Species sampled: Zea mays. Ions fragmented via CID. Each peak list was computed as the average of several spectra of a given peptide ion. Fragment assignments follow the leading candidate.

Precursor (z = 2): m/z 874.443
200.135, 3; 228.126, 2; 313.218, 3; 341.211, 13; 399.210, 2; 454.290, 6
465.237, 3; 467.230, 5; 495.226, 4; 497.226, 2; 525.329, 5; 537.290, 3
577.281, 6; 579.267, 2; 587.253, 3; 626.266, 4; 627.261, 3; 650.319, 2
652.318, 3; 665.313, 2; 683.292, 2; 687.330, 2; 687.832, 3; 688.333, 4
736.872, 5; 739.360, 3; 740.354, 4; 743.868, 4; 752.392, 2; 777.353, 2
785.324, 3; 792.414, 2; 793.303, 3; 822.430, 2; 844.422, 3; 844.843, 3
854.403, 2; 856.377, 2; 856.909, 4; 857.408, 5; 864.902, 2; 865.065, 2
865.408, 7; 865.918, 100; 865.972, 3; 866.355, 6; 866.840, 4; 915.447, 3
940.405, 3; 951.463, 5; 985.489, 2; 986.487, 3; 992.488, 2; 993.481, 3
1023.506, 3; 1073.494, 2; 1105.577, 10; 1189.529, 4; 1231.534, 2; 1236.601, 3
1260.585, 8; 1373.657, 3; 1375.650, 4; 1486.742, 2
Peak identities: int(LN-CO) (200.135) | int(LN) (228.126) | b4-NH3 (495.226) | y5 (577.281) | b5-NH3 (626.266) | b5-NH3 isotope (627.261) | y12(2+) (687.330) | y12(2+) isotope (687.832) | y12(2+) 2nd isotope (688.333) | y13(2+) (736.872) | b6-NH3 (739.360) | precursor-H2O(2+) (865.408) | precursor-NH3(2+) (865.918) | b8-NH3 (940.405) | y9 (992.488) | y10 (1105.577) | y11 (1236.601) | y12 (1373.657)
Sequence: QFVHMLNSTLTATER
Conf.: probable
Elemental formula: C75H122N22O24S
Calculated monoisotopic mass: 1746.8723 Da
Explained intensity: 52%
Order not shown by the fragments: Q1-F2, N7-L10, T11-R15